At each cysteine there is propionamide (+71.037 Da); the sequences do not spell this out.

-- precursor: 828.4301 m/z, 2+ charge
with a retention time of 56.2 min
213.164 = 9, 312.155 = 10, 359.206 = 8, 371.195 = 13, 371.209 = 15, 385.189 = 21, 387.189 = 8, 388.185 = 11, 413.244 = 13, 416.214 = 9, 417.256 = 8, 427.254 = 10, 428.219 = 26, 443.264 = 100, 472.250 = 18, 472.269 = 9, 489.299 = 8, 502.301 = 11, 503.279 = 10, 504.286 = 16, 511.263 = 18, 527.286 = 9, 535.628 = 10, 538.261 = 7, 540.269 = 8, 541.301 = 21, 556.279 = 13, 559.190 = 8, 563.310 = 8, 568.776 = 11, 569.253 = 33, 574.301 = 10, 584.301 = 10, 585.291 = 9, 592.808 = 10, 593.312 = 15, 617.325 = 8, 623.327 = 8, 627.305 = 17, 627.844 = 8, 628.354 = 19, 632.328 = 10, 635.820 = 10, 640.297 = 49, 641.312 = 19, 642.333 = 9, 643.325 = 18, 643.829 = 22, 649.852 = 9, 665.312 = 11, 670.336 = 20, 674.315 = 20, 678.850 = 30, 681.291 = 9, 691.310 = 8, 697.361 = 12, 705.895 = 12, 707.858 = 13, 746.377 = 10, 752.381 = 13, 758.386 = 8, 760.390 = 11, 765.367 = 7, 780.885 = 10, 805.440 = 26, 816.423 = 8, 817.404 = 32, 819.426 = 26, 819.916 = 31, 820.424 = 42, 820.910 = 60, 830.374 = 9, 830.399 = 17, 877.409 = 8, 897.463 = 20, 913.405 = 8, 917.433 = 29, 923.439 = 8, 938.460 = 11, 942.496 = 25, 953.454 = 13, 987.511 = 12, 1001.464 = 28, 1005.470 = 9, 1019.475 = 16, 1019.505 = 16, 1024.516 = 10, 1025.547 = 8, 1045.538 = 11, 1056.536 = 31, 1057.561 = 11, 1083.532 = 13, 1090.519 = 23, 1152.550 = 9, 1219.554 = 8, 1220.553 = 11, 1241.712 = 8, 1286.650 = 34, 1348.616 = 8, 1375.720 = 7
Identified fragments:
  371.209 b3
  388.185 y3-NH3
  472.250 b4
  504.286 y4
  584.301 y10-NH3++
  592.808 y10++
  617.325 b11-H2O++
  643.325 y11++
  643.829 y11++ M+1
  670.336 y12-NH3++
  678.850 y12++
  805.440 y7
  819.426 precursor-H2O++
  819.916 precursor-NH3++
  820.424 precursor-NH3++ M+1
  938.460 b8
  942.496 y8
  1056.536 y9
Leading candidate: WLATQNHSTLVTER, almost certain, 99%
PTMs: none
Chemical formula: C72H114N22O23
Cleavages seen: 8 of 13
Protein's organism: Homo sapiens
Precursor neutral mass: 1654.846 Da
Termini: one end was not made by the enzyme
Order not shown by the fragments: W1-L2, T9-L10, V11-R14

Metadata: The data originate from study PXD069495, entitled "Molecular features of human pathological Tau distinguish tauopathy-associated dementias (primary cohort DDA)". The sample was taken from Homo sapiens. Sample details: material: cerebral cortex; clinical group: chronic traumatic encephalopathy; extract: sarkosyl-insoluble fraction. Peptides were produced with trypsin as the protease. Instrument of acquisition: timsTOF Pro.